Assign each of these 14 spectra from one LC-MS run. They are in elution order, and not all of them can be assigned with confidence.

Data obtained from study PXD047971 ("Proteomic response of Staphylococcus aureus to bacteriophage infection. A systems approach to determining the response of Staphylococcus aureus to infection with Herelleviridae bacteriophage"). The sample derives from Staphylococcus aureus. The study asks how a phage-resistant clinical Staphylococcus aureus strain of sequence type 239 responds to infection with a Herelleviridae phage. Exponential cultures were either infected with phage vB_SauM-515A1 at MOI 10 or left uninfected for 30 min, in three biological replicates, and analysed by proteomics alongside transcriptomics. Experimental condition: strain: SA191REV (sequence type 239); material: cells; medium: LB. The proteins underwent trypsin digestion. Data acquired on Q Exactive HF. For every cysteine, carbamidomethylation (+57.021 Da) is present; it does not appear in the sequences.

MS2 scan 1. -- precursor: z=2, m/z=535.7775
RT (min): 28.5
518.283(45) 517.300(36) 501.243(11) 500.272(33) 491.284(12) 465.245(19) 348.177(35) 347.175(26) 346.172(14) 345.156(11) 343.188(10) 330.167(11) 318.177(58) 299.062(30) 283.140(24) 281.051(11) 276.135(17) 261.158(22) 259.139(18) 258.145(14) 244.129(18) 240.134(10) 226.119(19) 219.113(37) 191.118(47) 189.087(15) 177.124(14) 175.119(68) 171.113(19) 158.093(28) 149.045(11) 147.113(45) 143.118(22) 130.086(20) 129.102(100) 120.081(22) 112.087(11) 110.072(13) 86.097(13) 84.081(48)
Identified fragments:
- 147.113: y1 +K
- 129.102: y1-H2O
- 130.086: y1-NH3
- 258.145: y2-H2O
- 84.081: immonium K-NH3
- 86.097: immonium L/I
- 110.072: immonium H
Best match: KSHEEALEK
How sure: weak, 60%
Could also be: another sequence or form, weak, 40%

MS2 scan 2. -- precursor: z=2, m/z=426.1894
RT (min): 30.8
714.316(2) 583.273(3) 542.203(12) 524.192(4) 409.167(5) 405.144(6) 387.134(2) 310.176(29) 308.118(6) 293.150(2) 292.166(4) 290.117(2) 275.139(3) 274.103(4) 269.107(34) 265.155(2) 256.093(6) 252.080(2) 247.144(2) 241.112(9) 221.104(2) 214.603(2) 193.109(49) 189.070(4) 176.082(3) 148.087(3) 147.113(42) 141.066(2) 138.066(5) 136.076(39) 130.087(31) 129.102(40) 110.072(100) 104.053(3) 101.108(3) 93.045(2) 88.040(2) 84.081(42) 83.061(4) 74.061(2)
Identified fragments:
- 147.113: y1 +K
- 310.176: y2 +Y
- 583.273: y5 +GTD
- 714.316: y6 +M
- 269.107: b2 +HM
- 542.203: b5 +GTD
- 129.102: y1-H2O
- 130.087: y1-NH3
- 292.166: y2-H2O
- 293.150: y2-NH3
- 308.118: b3-H2O
- 409.167: b4-H2O
- 524.192: b5-H2O
- 241.112: a2
- 189.070: MG internal
- 256.093: GTD-H2O internal
- 274.103: GTD internal
- 290.117: MGT internal
- 405.144: MGTD internal
- 74.061: immonium T
- 84.081: immonium K-NH3
- 88.040: immonium D
- 101.108: immonium K
- 104.053: immonium M
- 110.072: immonium H
- 136.076: immonium Y
Best match: HMGTDYK
How sure: very strong, 99%
Mods: none
Calculated mass: 850.3643 Da
Share of listed intensity explained: 84%
Bonds covered: 4 of 6
Species: Staphylococcus aureus
Residues the ladder does not order: G3-D5

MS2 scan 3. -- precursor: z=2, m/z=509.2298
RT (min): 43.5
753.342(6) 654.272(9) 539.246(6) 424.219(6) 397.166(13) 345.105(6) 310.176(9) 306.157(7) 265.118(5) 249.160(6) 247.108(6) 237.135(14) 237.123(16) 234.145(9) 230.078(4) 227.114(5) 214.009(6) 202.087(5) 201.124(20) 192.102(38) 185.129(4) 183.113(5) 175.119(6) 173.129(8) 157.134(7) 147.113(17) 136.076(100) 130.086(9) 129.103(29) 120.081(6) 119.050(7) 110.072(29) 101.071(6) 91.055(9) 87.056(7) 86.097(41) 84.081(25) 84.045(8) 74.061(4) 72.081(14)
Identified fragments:
- 147.113: y1 +K
- 310.176: y2 +Y
- 424.219: y3 +N
- 539.246: y4 +D
- 654.272: y5 +D
- 753.342: y6 +V
- 265.118: b2 +YT
- 129.103: y1-H2O
- 130.086: y1-NH3
- 247.108: b2-H2O
- 237.123: a2
- 345.105: DDN internal
- 72.081: immonium V
- 74.061: immonium T
- 84.081: immonium K-NH3
- 87.056: immonium N
- 136.076: immonium Y
Best match: YTVDDNYK
How sure: very strong, 99%
Mods: none
Calculated mass: 1016.4451 Da
Share of listed intensity explained: 51%
Bonds covered: 6 of 7
Residues the ladder does not order: Y1-T2

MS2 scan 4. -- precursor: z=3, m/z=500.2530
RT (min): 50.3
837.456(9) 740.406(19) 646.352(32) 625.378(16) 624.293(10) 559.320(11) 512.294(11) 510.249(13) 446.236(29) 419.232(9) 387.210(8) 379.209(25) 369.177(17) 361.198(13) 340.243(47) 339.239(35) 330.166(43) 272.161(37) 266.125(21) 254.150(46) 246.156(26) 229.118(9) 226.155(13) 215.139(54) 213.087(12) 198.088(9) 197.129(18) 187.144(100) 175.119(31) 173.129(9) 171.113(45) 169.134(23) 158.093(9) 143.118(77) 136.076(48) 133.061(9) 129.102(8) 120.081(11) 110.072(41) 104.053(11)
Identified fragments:
- 175.119: y1 +R
- 246.156: y2 +A
- 446.236: y4 +AE
- 559.320: y5 +I
- 646.352: y6 +S
- 266.125: b2 +HQ
- 379.209: b3 +L
- 510.249: b4 +M
- 624.293: b5 +N
- 158.093: y1-NH3
- 361.198: b3-H2O
- 254.150: SIA-H2O internal
- 272.161: SIA internal
- 104.053: immonium M
- 110.072: immonium H
Best match: HQLMNTQSIAEAR
How sure: very strong, 99%
Mods: none
Calculated mass: 1497.7358 Da
Share of listed intensity explained: 35%
Bonds covered: 9 of 12
Species: Staphylococcus aureus
Residues the ladder does not order: H1-Q2, T6-Q7, A10-E11
Probably mixed in: YPDLTVHR/2 at m/z 500.76, with y4 512.294, y5 625.378, y6 740.406, y7 837.456

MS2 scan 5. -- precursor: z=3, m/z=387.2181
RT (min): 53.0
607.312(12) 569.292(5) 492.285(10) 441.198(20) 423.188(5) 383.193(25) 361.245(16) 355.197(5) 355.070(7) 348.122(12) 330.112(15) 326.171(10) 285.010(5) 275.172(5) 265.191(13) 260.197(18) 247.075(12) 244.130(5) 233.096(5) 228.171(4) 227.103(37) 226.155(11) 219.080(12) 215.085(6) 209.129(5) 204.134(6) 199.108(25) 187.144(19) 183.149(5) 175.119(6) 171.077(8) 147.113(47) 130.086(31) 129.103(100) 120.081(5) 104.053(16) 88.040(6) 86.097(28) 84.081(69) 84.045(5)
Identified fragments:
- 147.113: y1 +K
- 260.197: y2 +I
- 361.245: y3 +T
- 492.285: y4 +M
- 607.312: y5 +D
- 228.171: b2 +VK
- 129.103: y1-H2O
- 130.086: y1-NH3
- 326.171: b6-NH3++
- 330.112: DMT-H2O internal
- 348.122: DMT internal
- 355.197: KPE internal
- 441.198: PEVD internal
- 84.045: immonium E-H2O
- 84.081: immonium K-NH3
- 86.097: immonium L/I
- 88.040: immonium D
- 104.053: immonium M
Best match: VKPEVDMTIK
How sure: very strong, 99%
Mods: none
Calculated mass: 1158.6318 Da
Share of listed intensity explained: 65%
Bonds covered: 6 of 9
Species: Staphylococcus aureus
Residues the ladder does not order: V1-K2, P3-V5

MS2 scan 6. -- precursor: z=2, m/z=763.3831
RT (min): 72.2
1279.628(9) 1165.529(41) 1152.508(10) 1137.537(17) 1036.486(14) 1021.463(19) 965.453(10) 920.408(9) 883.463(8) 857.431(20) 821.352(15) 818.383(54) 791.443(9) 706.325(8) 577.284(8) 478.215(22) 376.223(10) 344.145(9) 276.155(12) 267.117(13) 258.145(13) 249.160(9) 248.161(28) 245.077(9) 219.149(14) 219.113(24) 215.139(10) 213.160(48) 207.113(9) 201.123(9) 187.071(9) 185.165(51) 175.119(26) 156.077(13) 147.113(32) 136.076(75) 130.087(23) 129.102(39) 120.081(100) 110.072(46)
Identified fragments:
- 147.113: y1 +K
- 248.161: y2 +T
- 818.383: b7
- 965.453: b8 +F
- 1036.486: b9 +A
- 1165.529: b10 +E
- 129.102: y1-H2O
- 130.087: y1-NH3
- 1137.537: a10
- 120.081: immonium F
Best match: RNMTSLDFAEITK
How sure: strong, 90%
Mods: none
Calculated mass: 1524.7606 Da
Share of listed intensity explained: 40%
Bonds covered: 6 of 12
Species: Staphylococcus aureus
Residues the ladder does not order: R1-D7

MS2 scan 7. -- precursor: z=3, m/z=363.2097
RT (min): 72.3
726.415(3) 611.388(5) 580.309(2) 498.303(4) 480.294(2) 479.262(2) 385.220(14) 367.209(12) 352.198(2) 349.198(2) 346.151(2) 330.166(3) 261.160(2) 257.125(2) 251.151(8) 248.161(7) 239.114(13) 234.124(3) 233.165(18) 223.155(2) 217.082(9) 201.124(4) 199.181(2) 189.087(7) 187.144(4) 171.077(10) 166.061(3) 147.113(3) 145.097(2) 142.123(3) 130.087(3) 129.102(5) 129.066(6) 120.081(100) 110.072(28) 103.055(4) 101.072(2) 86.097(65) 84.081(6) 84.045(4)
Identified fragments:
- 147.113: y1 +K
- 248.161: y2 +T
- 385.220: y3 +H
- 498.303: y4 +I
- 611.388: y5 +L
- 726.415: y6 +D
- 261.160: b2 +FI
- 129.102: y1-H2O
- 130.087: y1-NH3
- 367.209: y3-H2O
- 480.294: y4-H2O
- 233.165: a2
- 189.087: TD-CO internal
- 217.082: TD internal
- 223.155: IH-CO internal
- 239.114: HT internal
- 251.151: IH internal
- 330.166: ITD internal
- 352.198: IHT internal
- 479.262: DLIH internal
- 84.081: immonium K-NH3
- 86.097: immonium L/I
- 110.072: immonium H
- 120.081: immonium F
Best match: FITDLIHTK
How sure: very strong, 99%
Mods: none
Calculated mass: 1086.6073 Da
Share of listed intensity explained: 86%
Bonds covered: 7 of 8
Residues the ladder does not order: F1-I2

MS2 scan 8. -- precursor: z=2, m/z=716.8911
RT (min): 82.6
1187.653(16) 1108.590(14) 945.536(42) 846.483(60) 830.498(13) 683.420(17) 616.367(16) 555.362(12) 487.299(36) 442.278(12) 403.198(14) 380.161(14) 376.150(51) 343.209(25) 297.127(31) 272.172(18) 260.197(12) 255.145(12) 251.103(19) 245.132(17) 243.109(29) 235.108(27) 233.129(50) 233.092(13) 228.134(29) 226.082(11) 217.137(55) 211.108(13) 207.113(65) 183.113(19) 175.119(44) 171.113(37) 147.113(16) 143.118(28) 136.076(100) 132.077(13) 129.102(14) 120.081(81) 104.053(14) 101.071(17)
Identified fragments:
- 147.113: y1 +K
- 260.197: y2 +L
- 616.367: y6
- 830.498: y8 +IT
- 1108.590: y10 +YD
- 228.134: b2 +IN
- 129.102: y1-H2O
- 211.108: b2-NH3
- 376.150: PYD internal
- 136.076: immonium Y
Best match: INPYDITGAEVLK
How sure: strong, 95%
Mods: none
Calculated mass: 1431.7609 Da
Share of listed intensity explained: 25%
Bonds covered: 6 of 12
Residues the ladder does not order: I1-N2, Y4-D5, I6-T7, G8-V11
Probably mixed in: MINQVYQLVAPR/2 at m/z 716.40, with y1 175.119, b2 245.132, y2 272.172, y3 343.209, y4 442.278, y5 555.362, y6 683.420, y7 846.483, y10 1187.653

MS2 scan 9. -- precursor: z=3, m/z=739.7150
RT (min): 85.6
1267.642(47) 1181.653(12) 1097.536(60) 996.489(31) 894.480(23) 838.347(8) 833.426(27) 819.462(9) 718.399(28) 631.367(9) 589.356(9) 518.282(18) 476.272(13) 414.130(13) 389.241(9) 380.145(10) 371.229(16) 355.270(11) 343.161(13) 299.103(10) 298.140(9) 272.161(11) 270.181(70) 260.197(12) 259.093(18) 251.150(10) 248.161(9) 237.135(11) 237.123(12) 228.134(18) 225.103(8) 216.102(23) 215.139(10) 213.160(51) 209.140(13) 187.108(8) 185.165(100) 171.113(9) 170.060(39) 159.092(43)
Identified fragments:
- 248.161: y2 +TK
- 476.272: y4 +DL
- 589.356: y5 +I
- 1181.653: y11
- 159.092: immonium W
Best match: WEDVQIQHGIGDLHIDLTK
How sure: weak, 60%
Could also be: another sequence or form, weak, 40%

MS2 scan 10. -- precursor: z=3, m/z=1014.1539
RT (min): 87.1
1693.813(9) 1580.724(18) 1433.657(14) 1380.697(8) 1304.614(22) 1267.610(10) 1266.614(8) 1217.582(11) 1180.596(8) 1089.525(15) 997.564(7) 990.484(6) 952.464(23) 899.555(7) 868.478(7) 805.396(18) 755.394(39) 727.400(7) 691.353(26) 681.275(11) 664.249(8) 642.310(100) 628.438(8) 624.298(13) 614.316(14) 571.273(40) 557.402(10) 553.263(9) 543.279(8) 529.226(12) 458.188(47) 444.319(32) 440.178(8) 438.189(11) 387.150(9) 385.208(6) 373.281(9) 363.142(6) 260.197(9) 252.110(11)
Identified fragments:
- 691.353: y6
- 805.396: y7 +N
- 952.464: y8 +F
- 1089.525: y9 +H
- 1217.582: y11 +GA
- 1304.614: y12 +S
- 1433.657: y13 +E
- 1580.724: y14 +F
- 1693.813: y15 +L
- 1180.596: y22++
- 438.189: b3 +WNH
- 681.275: b5 +NE
- 990.484: b8 +PLV
- 664.249: b5-NH3
Best match: WNHNEPLVGQTALFESGAHFNPSQGFR
How sure: very strong, 99%
Mods: none
Calculated mass: 3039.4376 Da
Share of listed intensity explained: 31%
Bonds covered: 12 of 26
Residues the ladder does not order: W1-H3, N4-E5, P6-V8, G9-A12, G17-A18, P22-R27

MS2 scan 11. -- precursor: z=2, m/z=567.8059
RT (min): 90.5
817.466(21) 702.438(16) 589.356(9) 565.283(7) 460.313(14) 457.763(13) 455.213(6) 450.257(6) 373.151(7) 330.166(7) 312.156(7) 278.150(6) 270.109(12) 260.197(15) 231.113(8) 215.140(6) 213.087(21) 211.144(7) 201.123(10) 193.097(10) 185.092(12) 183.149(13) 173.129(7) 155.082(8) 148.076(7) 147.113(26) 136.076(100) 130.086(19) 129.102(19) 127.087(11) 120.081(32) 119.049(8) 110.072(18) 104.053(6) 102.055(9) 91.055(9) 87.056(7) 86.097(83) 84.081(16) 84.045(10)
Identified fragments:
- 147.113: y1 +K
- 260.197: y2 +L
- 460.313: y4 +SL
- 589.356: y5 +E
- 702.438: y6 +L
- 817.466: y7 +D
- 457.763: y8++ +P
- 129.102: y1-H2O
- 130.086: y1-NH3
- 193.097: a2
- 127.087: GP-CO internal
- 155.082: GP internal
- 173.129: SL-CO internal
- 185.092: PD-CO internal
- 201.123: SL internal
- 213.087: PD internal
- 270.109: GPD internal
- 312.156: LES-H2O internal
- 330.166: LES internal
- 455.213: PDLE internal
- 84.045: immonium E-H2O
- 84.081: immonium K-NH3
- 86.097: immonium L/I
- 102.055: immonium E
- 136.076: immonium Y
Best match: YGPDLESLLK
How sure: weak, 50%
Could also be: YGPDIESLLK, weak, 50%
I/L variants: identical fragment masses.

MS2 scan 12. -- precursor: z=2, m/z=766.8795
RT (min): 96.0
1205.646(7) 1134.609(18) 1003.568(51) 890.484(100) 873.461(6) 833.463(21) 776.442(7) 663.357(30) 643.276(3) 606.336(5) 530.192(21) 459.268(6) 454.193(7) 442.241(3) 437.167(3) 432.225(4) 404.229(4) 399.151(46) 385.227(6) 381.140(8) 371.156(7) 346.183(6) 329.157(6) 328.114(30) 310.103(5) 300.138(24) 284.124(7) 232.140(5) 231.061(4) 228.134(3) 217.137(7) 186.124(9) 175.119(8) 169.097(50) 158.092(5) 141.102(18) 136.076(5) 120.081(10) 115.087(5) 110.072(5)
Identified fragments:
- 175.119: y1 +R
- 232.140: y2 +G
- 346.183: y3 +N
- 459.268: y4 +L
- 606.336: y5 +F
- 663.357: y6 +G
- 776.442: y7 +I
- 833.463: y8 +G
- 890.484: y9 +G
- 1003.568: y10 +I
- 1134.609: y11 +M
- 1205.646: y12 +A
- 231.061: b2 +DD
- 328.114: b3 +P
- 399.151: b4 +A
- 530.192: b5 +M
- 643.276: b6 +I
- 158.092: y1-NH3
- 329.157: y3-NH3
- 442.241: y4-NH3
- 873.461: y9-NH3
- 310.103: b3-H2O
- 381.140: b4-H2O
- 371.156: a4
- 141.102: PA-CO internal
- 169.097: PA internal
- 228.134: LN internal
- 284.124: DPA internal
- 300.138: PAM internal
- 432.225: GFLN internal
- 120.081: immonium F
Best match: DDPAMIGGIGFLNGR
How sure: very strong, 99%
Mods: none
Calculated mass: 1531.7453 Da
Share of listed intensity explained: 91%
Bonds covered: 13 of 14
Species: Staphylococcus aureus
Residues the ladder does not order: none

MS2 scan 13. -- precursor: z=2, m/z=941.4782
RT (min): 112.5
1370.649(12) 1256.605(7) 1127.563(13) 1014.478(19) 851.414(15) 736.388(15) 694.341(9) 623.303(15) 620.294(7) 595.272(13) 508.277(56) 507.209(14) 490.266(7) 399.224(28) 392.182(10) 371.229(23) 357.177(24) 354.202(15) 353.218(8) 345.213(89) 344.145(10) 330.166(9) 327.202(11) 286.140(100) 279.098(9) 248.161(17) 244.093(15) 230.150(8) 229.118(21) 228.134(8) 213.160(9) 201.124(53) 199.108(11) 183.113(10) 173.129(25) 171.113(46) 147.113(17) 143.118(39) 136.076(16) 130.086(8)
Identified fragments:
- 147.113: y1 +K
- 248.161: y2 +T
- 345.213: y3 +P
- 508.277: y4 +Y
- 623.303: y5 +D
- 736.388: y6 +L
- 851.414: y7 +D
- 1014.478: y8 +Y
- 1127.563: y9 +L
- 1256.605: y10 +E
- 1370.649: y11 +N
- 171.113: b2 +GL
- 286.140: b3 +D
- 399.224: b4 +I
- 130.086: y1-NH3
- 230.150: y2-H2O
- 327.202: y3-H2O
- 490.266: y4-H2O
- 620.294: y10-NH3++
- 143.118: a2
- 371.229: a4
- 199.108: PT internal
- 201.124: LD-CO internal
- 228.134: LN internal
- 229.118: LD internal
- 244.093: NE internal
- 279.098: YD internal
- 344.145: DLD internal
- 357.177: LNE internal
- 392.182: LYD internal
- 507.209: YDLD internal
- 136.076: immonium Y
Best match: GLDILNELYDLDYPTK
How sure: very strong, 99%
Mods: none
Calculated mass: 1880.9408 Da
Share of listed intensity explained: 88%
Bonds covered: 14 of 15
Residues the ladder does not order: G1-L2

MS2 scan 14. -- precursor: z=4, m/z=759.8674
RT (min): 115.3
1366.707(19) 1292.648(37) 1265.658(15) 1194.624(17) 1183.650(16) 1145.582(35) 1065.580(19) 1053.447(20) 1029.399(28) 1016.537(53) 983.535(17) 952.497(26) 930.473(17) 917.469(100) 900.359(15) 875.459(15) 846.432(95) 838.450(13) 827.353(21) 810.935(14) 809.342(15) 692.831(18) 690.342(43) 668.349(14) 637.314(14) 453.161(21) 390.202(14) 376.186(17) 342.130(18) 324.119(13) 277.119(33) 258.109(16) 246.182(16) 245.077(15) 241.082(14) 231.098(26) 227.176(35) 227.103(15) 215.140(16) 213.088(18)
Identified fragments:
- 246.182: y2 +VK
- 983.535: y9
- 1183.650: y11 +SL
- 258.109: b2 +QE
- 930.473: y17-NH3++
- 241.082: b2-NH3
- 342.130: b3-NH3
- 900.359: b8-H2O
- 1029.399: b9-H2O
Best match: QETELSDDELQEAIDHSLGHLAEMVVK
How sure: weak, 60%
Could also be: another sequence or form, weak, 40%
Probably mixed in: ILFEVAGVSEEVAR/2 at m/z 759.91, with b2 227.176, y6 690.342, y8 846.432, y9 917.469, y10 1016.537, y11 1145.582, y12 1292.648